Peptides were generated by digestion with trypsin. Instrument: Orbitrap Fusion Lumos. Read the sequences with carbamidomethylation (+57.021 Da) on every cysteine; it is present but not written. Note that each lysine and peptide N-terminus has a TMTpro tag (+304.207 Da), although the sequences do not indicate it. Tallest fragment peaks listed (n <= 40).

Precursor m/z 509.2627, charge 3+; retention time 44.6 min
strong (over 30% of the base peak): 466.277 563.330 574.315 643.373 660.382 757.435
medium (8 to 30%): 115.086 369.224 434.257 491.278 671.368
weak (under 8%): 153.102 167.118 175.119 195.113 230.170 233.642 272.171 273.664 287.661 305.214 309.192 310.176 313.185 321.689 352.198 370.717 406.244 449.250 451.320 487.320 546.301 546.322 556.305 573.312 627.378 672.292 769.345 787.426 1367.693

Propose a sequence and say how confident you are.
EGT(+79.97)PPPPPPPR (prob. 0.99)

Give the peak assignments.
- 175.119: y1 +R
- 272.171: y2 +P
- 369.224: y3 +P
- 466.277: y4 +P
- 233.642: y4^2+
- 563.330: y5 +P
- 660.382: y6 +P
- 757.435: y7 +P
- 434.257: b1 +E
- 491.278: b2 +G
- 672.292: b3 +T(+79.97)
- 769.345: b4 +P
- 352.198: y3-NH3
- 449.250: y4-NH3
- 546.301: y5-NH3
- 574.315: b3-H3PO4
- 671.368: b4-H3PO4
- 167.118: int PP-CO
- 195.113: int PP
- 305.214: intact tag

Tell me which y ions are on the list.
y1, y2, y3, y4, y5, y6 and y7.

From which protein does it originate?
Nuclear receptor corepressor 2 (Ncor2, Q9WU42), residues 1348 to 1358.

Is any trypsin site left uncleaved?
None were missed.